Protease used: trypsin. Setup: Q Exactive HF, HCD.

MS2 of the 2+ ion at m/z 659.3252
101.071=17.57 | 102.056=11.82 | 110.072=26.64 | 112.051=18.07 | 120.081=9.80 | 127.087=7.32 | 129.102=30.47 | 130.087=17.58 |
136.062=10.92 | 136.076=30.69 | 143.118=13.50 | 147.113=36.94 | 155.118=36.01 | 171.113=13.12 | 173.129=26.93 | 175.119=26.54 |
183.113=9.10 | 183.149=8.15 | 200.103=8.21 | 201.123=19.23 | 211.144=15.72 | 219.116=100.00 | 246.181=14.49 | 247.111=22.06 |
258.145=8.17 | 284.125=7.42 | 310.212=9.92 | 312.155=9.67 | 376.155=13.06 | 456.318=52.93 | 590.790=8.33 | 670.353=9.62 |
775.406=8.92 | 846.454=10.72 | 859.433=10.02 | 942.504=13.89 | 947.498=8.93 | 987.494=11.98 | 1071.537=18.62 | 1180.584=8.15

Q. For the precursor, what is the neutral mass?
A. 1316.636 Da [(m/z − 1.00728) × 2].

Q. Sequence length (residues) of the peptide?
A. 11 residues in total.

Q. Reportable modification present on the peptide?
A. Yes. To be listed: oxidation on M1.

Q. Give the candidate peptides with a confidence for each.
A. M[Oxidation]VENDEQPLVK
P(correct): 99%

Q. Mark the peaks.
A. Imm-Q 101.07, Imm-E 102.06, y1-18 129.10, y1-17 130.09, y1 147.11, b2-64 183.11, a2 219.12, y2 246.18, b2 247.11, PLV internal 310.21, b3-64 312.16, b3 376.16, y4 456.32, y8 942.50, y9 1071.54

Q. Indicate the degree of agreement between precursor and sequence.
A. By calculation the m/z is 659.3214, which means an error of +5.8 ppm.

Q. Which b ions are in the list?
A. b2 and b3.